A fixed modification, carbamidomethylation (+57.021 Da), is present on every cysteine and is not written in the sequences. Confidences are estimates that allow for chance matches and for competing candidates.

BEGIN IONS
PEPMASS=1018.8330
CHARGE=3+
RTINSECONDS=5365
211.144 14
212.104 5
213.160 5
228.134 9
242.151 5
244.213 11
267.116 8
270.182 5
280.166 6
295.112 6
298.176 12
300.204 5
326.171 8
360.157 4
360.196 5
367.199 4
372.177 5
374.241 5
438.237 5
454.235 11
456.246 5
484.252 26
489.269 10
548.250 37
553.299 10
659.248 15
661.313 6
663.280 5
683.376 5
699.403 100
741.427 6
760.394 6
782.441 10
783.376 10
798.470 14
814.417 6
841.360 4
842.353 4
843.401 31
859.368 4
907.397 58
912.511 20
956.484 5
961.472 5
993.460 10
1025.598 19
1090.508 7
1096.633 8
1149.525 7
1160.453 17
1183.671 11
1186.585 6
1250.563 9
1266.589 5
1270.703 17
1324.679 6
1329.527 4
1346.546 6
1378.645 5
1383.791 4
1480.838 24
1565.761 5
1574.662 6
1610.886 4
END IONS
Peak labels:
| m/z | ion |
|---|---|
| 211.144 | int. PL |
| 228.134 | int. LN |
| 267.116 | a2 |
| 280.166 | int. PLS-H2O |
| 295.112 | b2 |
| 298.176 | int. PLS |
| 326.171 | int. VEP |
| 374.241 | y3 |
| 456.246 | int. LDQV |
| 489.269 | y4 |
| 553.299 | int. PLDQV |
| 659.248 | b5 |
| 699.403 | y6 |
| 798.470 | y7 |
| 841.360 | b7-H2O |
| 842.353 | b7-NH3 |
| 859.368 | b7 |
| 912.511 | y8 |
| 1025.598 | y9 |
| 1096.633 | y10 |
| 1160.453 | b10 |
| 1183.671 | y11 |
| 1270.703 | y12 |
| 1329.527 | b11-NH3 |
| 1346.546 | b11 |
| 1383.791 | y13 |
| 1480.838 | y14 |
| 1574.662 | b13 |
Suggested sequence: M[Oxidation]FSNYSLADDWVEPLSSALNVPLDQVK - very strong, 99%
Elemental formula: C137H208N32O45S
Calculated mass: 3053.4692 Da
Precursor mass error: +2.6 ppm
Explained intensity: 51%
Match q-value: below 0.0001
From protein: Vacuolar protein sorting 26 (EHI_162540, C4MAP0)
Protein's organism: Entamoeba histolytica
Neutral mass: 3053.477 Da
Stretches of unproven order: M1-F2, S3-Y5, S6-L7, A8-D10, V12-E13, P22-L23, Q25-K27

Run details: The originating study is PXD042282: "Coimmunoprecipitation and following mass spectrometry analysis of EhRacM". The sample analysed here came from Entamoeba histolytica HM-1:IMSS. The sample: strain: HM-1:IMSS; material: trophozoites; genotype: empty vector (pEhEx-HA mock); treatment: DSP crosslinking; medium: BIS medium; extract: anti-HA co-immunoprecipitation eluate. Proteolysis was carried out with trypsin. MS/MS acquired on Orbitrap Fusion Lumos.